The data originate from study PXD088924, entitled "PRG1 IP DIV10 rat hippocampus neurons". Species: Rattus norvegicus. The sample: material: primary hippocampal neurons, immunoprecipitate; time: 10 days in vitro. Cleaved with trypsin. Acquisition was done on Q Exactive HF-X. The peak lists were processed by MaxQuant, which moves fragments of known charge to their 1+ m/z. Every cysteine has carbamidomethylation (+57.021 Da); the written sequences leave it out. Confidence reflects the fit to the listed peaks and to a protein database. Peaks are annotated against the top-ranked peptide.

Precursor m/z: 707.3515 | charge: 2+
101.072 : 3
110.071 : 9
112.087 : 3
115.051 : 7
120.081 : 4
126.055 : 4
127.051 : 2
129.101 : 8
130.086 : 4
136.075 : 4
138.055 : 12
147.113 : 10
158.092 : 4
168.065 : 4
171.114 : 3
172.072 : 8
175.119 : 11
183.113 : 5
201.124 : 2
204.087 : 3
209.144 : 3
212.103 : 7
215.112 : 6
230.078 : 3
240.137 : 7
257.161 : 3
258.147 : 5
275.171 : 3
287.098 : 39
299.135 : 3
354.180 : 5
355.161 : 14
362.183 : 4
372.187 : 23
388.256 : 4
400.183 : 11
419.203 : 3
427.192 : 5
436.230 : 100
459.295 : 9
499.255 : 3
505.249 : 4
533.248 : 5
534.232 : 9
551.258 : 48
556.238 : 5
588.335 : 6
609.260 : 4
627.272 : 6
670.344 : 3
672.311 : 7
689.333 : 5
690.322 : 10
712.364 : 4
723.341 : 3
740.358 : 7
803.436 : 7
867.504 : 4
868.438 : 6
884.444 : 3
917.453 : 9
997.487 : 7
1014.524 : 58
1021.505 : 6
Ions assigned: y1 at 147.113, y2 at 275.171, y3 at 388.256, y4 at 459.295, y5 at 588.335, y9 at 1014.524, b2 at 115.051, b3 at 172.072, b4 at 287.098, b5 at 400.183, y1-H2O at 129.101, y1-NH3 at 130.086, y2-H2O at 257.161, y2-NH3 at 258.147, y9-NH3 at 997.487, y9-NH3++ at 499.255, a5 at 372.187, GGD internal at 230.078, PNS internal at 299.135, PNSQ internal at 427.192, PNSQE internal at 556.238, PNSQEA internal at 627.272, immonium Q at 101.072
Proposed sequence: GGGDLPNSQEALQK (99%)
PTMs: none; Elemental formula: C58H96N18O23; Calculated monoisotopic mass: 1412.6896 Da; Precursor error: -0.8 ppm; Backbone bonds with an ion: 9 of 13; Neutral mass: 1412.688 Da